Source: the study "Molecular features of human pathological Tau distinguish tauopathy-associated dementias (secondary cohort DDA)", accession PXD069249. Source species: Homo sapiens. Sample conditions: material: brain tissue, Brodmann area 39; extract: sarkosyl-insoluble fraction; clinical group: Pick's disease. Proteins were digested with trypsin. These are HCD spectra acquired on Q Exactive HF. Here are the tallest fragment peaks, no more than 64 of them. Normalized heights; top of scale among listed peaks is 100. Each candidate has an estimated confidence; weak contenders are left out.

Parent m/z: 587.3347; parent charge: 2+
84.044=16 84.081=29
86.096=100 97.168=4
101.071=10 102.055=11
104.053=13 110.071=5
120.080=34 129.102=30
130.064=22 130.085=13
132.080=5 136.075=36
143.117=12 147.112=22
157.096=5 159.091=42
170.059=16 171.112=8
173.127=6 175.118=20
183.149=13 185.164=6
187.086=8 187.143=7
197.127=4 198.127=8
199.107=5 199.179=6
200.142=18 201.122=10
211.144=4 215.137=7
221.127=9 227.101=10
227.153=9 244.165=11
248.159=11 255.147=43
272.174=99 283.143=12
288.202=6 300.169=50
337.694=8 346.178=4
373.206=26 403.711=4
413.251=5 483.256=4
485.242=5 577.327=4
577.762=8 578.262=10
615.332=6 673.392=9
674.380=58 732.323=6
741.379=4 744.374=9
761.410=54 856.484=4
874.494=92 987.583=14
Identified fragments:
imm L/I	86.096
imm W	159.091
int. LS-28	173.127
y1	175.118
int. TL-28	187.143
int. TL-18	197.127
int. LS	201.122
int. TL	215.137
a2	272.174
y2	288.202
b2	300.169
y6^2	337.694
b3	413.251
y5	577.327
y6	674.380
y7	761.410
y8-18	856.484
y8	874.494
y9	987.583
Peptide: WLLSPSTTLR
Certainty: 99%
Modified residues: none; Formula: C54H88N14O15; Intensity explained: 52%; Backbone bonds with an ion: 7 of 9; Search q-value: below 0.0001; Organism: Homo sapiens; Observed mass: 1172.655 Da; Residues the ladder does not order: S6-T8